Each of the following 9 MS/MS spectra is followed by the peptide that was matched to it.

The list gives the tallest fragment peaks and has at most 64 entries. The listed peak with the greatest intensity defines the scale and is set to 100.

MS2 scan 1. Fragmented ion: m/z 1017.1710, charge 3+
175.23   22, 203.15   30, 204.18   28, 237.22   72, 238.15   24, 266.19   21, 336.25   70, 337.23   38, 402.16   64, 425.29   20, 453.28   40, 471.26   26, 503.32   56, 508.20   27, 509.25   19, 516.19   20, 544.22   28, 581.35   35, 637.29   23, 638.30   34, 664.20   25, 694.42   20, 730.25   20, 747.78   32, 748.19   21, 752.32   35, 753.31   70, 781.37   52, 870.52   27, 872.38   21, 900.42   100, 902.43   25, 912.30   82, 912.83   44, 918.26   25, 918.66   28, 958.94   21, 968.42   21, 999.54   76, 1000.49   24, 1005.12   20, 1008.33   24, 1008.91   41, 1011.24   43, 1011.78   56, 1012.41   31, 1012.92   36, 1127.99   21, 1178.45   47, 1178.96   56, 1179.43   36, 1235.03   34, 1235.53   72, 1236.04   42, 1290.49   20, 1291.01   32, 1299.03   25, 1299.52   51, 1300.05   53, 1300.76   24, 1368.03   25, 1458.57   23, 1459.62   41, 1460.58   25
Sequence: TTIHQLTMQKEEDTSGYRAQIDNLTR
Conf.: probable
Mods: none
Calculated monoisotopic mass: 3048.4935 Da
Bond coverage: 11 of 25
Residues the ladder does not order: M8-D13, T14-S15, G16-Y17, R18-D22, N23-T25
Peaks accounted for:
- y23+++, 912.30
- y21++, 1235.53
- y4, 503.32
- y20++, 1178.96
- y22++, 1299.52
- prec-H2O+++, 1011.24
- b4, 453.28
- b5, 581.35
- y13++, 747.78
- b2, 203.15
- y9++, 544.22
- y23++, 1368.03
- y1, 175.23
- y19++, 1127.99
- b15++, 872.38
- b6, 694.42
- a4, 425.29

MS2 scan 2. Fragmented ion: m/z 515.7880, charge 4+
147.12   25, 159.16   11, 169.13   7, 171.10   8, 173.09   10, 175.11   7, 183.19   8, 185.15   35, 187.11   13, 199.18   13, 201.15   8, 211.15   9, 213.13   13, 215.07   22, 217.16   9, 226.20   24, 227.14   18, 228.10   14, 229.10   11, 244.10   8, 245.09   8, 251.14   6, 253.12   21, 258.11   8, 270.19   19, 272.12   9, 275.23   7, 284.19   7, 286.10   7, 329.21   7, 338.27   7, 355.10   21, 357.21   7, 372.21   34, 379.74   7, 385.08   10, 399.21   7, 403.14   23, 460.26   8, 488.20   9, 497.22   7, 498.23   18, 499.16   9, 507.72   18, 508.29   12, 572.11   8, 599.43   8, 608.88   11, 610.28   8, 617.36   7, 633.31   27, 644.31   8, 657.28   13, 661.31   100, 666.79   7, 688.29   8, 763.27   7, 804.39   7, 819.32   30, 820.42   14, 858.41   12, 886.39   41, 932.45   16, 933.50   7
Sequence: LLNKMC(cam)GTLPYVAPELLK
Conf.: probable
Mods: carbamidomethylation on C6
Calculated monoisotopic mass: 2059.1210 Da
Bond coverage: 5 of 17
Residues the ladder does not order: L1-T8, L9-P10, Y11-A13, P14-E15
Peaks accounted for:
- y1, 147.12
- y8, 932.45
- a2, 199.18
- y3++, 187.11
- y5, 599.43
- y10++, 572.11
- y8 isotope, 933.50

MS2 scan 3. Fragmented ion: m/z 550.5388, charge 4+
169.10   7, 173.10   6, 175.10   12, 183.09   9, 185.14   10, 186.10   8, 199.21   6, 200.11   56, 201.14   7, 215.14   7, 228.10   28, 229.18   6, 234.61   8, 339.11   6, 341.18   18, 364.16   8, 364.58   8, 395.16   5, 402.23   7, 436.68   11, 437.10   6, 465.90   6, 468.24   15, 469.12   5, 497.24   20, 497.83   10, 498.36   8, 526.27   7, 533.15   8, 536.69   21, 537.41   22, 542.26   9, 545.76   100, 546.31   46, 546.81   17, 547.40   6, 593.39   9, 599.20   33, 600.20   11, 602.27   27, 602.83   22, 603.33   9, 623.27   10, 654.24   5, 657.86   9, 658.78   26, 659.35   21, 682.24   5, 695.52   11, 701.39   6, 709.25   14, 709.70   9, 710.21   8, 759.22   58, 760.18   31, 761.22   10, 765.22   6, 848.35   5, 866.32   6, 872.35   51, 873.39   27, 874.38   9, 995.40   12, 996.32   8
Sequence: ANTMSNYTLLPPSLLDHRR
Conf.: confident
Mods: none
Calculated monoisotopic mass: 2198.1266 Da
Bond coverage: 7 of 18
Residues the ladder does not order: A1-Y7, P12-D16, H17-R18
Peaks accounted for:
- y9++, 545.76
- y11++, 658.78
- y10++, 602.83
- y8++, 497.24
- y3, 468.24
- y12++, 709.25
- y1, 175.10
- y3++, 234.61
- b2-NH3, 169.10
- b7-NH3, 765.22
- y3 isotope, 469.12

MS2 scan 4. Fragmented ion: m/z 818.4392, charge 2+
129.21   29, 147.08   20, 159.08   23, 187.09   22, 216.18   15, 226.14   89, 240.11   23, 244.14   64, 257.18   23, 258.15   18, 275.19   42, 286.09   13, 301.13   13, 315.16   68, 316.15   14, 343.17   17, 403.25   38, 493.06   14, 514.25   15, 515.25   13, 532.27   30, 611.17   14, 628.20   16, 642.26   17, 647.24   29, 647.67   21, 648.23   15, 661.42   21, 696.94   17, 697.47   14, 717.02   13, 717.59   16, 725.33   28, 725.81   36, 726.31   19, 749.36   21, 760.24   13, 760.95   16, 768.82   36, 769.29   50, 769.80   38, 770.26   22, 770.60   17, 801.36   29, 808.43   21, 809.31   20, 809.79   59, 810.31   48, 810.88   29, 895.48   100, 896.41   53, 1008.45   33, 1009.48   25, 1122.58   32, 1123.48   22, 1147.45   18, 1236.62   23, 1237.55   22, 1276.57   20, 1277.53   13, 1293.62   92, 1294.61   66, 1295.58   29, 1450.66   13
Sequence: VSGVGNNISFEEKKK
Conf.: confident
Mods: none
Calculated monoisotopic mass: 1634.8628 Da
Bond coverage: 14 of 14
Residues the ladder does not order: none
Peaks accounted for:
- y7, 895.48
- y11, 1293.62
- b3-H2O, 226.14
- a4, 315.16
- y11 isotope, 1294.61
- b3, 244.14
- prec-H2O++, 809.79
- y7 isotope, 896.41
- y14++, 769.29
- y2, 275.19
- y3, 403.25
- y13++, 725.81
- y8, 1008.45
- y9, 1122.58
- y4, 532.27
- y11++, 647.24
- y8 isotope, 1009.48
- y10, 1236.62
- a2, 159.08
- y2-H2O, 257.18
- y9 isotope, 1123.48
- b2, 187.09
- y10 isotope, 1237.55
- y6, 808.43
- y5, 661.42
- y1, 147.08
- y11-NH3, 1276.57
- b4, 343.17
- y12++, 696.94
- b7, 628.20
- a3, 216.18
- b6, 514.25
- b7-NH3, 611.17
- y11-NH3 isotope, 1277.53

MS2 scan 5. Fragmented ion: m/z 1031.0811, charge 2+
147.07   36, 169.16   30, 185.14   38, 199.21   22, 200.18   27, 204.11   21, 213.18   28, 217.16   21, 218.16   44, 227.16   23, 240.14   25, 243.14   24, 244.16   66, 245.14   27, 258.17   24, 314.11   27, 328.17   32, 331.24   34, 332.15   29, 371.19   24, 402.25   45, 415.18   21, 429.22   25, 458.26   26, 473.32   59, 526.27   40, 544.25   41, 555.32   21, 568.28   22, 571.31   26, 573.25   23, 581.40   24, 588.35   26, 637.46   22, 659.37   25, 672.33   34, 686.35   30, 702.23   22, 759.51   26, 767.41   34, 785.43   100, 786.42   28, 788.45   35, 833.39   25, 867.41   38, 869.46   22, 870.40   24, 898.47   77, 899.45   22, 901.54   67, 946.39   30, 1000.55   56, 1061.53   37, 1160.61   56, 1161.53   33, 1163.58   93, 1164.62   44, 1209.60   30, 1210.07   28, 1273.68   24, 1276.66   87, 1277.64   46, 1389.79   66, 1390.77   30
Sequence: VLDSEKLLYVLEADAAIAK
Conf.: confident
Mods: none
Calculated monoisotopic mass: 2060.1405 Da
Bond coverage: 17 of 18
Residues the ladder does not order: V1-L2
Peaks accounted for:
- b7, 785.43
- y11, 1163.58
- y12, 1276.66
- b8, 898.47
- y9, 901.54
- y13, 1389.79
- y5, 473.32
- b10, 1160.61
- y10, 1000.55
- y12 isotope, 1277.64
- y4, 402.25
- y2, 218.16
- y11 isotope, 1164.62
- b5, 544.25
- b5-H2O, 526.27
- y16++, 867.41
- a2, 185.14
- b9, 1061.53
- y1, 147.07
- y8, 788.45
- b7-H2O, 767.41
- b6, 672.33
- y3, 331.24
- b10 isotope, 1161.53
- b3, 328.17
- y13 isotope, 1390.77
- y13-H2O++, 686.35
- b2, 213.18
- b7 isotope, 786.42
- y2-H2O, 200.18
- y3-NH3, 314.11
- y6-NH3, 571.31
- y6, 588.35
- y14++, 759.51
- y7, 659.37
- b11, 1273.68
- y11-H2O++, 573.25
- b8 isotope, 899.45
- b11++, 637.46
- b4, 415.18

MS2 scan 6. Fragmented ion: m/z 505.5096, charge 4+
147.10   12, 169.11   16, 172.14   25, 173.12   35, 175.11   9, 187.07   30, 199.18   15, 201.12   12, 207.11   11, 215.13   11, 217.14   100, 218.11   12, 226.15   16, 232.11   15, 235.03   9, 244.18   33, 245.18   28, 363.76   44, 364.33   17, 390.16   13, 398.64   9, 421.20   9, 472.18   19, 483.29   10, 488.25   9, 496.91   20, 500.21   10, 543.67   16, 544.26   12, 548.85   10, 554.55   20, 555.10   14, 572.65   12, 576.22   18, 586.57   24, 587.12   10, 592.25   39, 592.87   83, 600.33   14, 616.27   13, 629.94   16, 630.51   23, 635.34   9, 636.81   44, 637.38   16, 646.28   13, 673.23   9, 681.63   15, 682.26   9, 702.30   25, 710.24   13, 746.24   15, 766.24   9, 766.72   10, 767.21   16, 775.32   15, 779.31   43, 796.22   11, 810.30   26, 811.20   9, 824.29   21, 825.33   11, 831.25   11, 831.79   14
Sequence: QDVLC(cam)GFLLC(cam)VNISGAPR
Conf.: probable
Mods: carbamidomethylation on C5 and carbamidomethylation on C10
Calculated monoisotopic mass: 2018.0078 Da
Bond coverage: 6 of 17
Residues the ladder does not order: Q1-D2, V3-C5, F7-N12, S14-P17
Peaks accounted for:
- b2, 244.18
- y13++, 702.30
- b13++, 767.21
- y6 or y11++, 600.33
- b12++, 710.24
- b5, 616.27
- y1, 175.11
- b6, 673.23

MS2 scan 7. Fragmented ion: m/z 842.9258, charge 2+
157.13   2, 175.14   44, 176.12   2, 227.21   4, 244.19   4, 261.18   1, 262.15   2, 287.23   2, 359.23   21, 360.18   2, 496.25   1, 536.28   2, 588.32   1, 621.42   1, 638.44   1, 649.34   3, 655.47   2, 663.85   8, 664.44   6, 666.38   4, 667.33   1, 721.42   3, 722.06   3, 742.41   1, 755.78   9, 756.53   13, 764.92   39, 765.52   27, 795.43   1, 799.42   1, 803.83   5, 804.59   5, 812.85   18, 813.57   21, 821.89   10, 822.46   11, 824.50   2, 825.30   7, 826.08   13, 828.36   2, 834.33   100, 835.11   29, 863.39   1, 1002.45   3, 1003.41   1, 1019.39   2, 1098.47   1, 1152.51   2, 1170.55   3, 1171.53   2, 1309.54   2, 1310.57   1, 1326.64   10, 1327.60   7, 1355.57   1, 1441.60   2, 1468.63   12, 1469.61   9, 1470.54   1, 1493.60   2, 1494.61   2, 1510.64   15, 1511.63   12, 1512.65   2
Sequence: SRDHGLPGYNAWRR
Conf.: confident
Mods: none
Calculated monoisotopic mass: 1683.8342 Da
Bond coverage: 5 of 13
Residues the ladder does not order: S1-R2, H4-L6, P7-N10, A11-R13
Peaks accounted for:
- prec-H2O++, 834.33
- y1, 175.14
- b3, 359.23
- b13, 1510.64
- b13 isotope, 1511.63
- y11, 1326.64
- b13++, 755.78
- y11++, 663.85
- y11 isotope, 1327.60
- b2-NH3, 227.21
- b6, 666.38
- b2, 244.19
- y8-NH3, 1002.45
- b6-NH3, 649.34
- y12++, 721.42
- b13-NH3, 1493.60
- b3 isotope, 360.18
- y11-NH3, 1309.54
- y8, 1019.39
- b13-NH3 isotope, 1494.61
- y4, 588.32
- y8-NH3 isotope, 1003.41
- y11-NH3 isotope, 1310.57
- b6 isotope, 667.33

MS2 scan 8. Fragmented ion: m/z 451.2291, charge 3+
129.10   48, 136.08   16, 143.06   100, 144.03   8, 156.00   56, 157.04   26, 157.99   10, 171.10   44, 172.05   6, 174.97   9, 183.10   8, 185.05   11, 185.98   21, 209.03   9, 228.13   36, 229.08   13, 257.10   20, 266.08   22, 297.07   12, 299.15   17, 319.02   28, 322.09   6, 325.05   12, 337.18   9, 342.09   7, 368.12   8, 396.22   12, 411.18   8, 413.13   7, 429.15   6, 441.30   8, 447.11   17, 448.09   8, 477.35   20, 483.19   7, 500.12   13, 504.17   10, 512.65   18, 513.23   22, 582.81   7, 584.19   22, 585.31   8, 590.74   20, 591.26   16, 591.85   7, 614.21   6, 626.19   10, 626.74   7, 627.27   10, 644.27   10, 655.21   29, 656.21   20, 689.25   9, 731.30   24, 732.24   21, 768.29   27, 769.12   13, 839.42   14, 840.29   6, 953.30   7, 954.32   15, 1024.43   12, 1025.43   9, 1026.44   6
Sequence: GPAAASGAAGGTPPGGR
Conf.: probable
Mods: none
Calculated monoisotopic mass: 1350.6640 Da
Bond coverage: 5 of 16
Residues the ladder does not order: G1-A4, A5-S6, G7-G11, P13-G16
Peaks accounted for:
- b6++, 228.13
- b11, 768.29
- y6, 584.19
- b11 isotope, 769.12
- b4, 297.07
- y1, 174.97
- y6 isotope, 585.31
- y5, 483.19

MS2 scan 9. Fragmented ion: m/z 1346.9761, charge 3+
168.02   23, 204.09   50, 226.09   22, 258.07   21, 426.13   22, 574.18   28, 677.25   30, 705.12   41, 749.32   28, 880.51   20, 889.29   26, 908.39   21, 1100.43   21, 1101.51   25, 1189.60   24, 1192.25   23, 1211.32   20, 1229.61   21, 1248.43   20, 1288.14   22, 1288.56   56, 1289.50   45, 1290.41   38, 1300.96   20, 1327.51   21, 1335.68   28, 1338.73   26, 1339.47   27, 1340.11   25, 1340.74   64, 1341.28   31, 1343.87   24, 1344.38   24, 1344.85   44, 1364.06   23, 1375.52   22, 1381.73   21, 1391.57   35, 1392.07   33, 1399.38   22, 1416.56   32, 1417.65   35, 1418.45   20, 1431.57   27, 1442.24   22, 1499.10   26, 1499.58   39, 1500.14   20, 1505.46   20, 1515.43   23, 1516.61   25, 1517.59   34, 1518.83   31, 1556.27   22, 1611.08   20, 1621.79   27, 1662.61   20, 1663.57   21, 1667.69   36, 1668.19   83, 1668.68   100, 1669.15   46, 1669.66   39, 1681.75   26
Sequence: MADC(cam)GGLPQISQPAKLAEAFKYFVQGMGYMPSASMTR
Conf.: probable
Mods: carbamidomethylation on C4
Calculated monoisotopic mass: 4037.8970 Da
Bond coverage: 10 of 36
Residues the ladder does not order: M1-L7, P8-Q12, P13-Y22, G26-M27, G28-Y29, P31-S34, M35-R37
Peaks accounted for:
- y30++, 1668.19
- y12, 1288.56
- y3++, 204.09
- y12 isotope, 1289.50
- b7, 705.12
- y25++, 1391.57
- y13 isotope, 1417.65
- y13, 1416.56
- prec-H2O+++, 1341.28
- b6-H2O, 574.18
- y7, 749.32
- y27++ or b28++, 1499.10
- y14 isotope, 1516.61
- y14, 1515.43
- a13, 1327.51
- y10, 1100.43
- y15 isotope, 1663.57
- y2-H2O, 258.07
- y15, 1662.61
- y8, 880.51

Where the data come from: The biological source of the sample is Homo sapiens. ThinPrep cell pellet lysed in RapiGest, sonicated, reduced, alkylated and trypsin-digested; nanoLC on PepMap C18 with 30 min gradient; DDA top-speed HCD on Orbitrap Fusion or Fusion Lumos; Mascot search. Proteolysis was carried out with trypsin. Fragment tolerance: 0.5 m/z.